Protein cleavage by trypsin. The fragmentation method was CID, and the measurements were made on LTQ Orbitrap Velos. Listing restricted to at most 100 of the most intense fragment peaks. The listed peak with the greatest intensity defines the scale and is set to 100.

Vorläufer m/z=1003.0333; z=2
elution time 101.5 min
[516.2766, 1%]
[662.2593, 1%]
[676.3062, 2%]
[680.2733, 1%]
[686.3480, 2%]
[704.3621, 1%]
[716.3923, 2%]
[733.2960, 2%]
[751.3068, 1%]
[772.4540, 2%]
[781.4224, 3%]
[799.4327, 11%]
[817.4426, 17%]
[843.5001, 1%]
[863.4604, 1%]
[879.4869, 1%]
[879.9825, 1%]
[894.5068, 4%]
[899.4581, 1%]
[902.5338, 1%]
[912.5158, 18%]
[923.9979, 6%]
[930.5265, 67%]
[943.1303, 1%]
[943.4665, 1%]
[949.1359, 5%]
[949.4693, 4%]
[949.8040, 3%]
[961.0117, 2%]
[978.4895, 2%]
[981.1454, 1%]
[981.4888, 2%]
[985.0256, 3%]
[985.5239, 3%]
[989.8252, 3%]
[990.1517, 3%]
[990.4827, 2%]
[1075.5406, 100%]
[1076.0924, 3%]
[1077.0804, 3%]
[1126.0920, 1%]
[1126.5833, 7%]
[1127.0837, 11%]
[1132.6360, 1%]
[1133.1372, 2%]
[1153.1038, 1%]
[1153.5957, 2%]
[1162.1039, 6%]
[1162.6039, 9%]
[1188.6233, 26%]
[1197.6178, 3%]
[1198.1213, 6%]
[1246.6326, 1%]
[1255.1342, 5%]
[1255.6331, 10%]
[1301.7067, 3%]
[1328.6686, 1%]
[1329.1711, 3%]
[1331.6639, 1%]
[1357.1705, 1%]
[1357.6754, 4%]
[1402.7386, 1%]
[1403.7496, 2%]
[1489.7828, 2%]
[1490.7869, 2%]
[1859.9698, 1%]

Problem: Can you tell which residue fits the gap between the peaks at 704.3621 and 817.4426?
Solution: With a residue mass of 113.0841, leucine or isoleucine (L/I) matches the gap of 113.0805.

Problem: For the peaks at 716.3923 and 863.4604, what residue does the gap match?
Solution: Observed 147.0681, residue mass 147.0684, matched to phenylalanine (F).

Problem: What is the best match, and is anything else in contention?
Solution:
- ASPLFSTLIPDFNDQVLK, 0.99

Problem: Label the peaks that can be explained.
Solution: 516.2766 = b5+; 686.3480 = b7-H2O+; 704.3621 = b7+; 716.3923 = y6+; 799.4327 = b8-H2O+; 817.4426 = b8+; 863.4604 = y7+; 902.5338 = a9+; 912.5158 = b9-H2O+; 923.9979 = y16++; 930.5265 = b9+; 978.4895 = y8+; 1075.5406 = y9+; 1188.6233 = y10+; 1301.7067 = y11+; 1489.7828 = y13+; 1490.7869 = y13+ M+1

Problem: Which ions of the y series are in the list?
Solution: y6, y7, y8, y9, y10, y11, y13 and y16.

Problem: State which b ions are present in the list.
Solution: b5, b7, b8 and b9.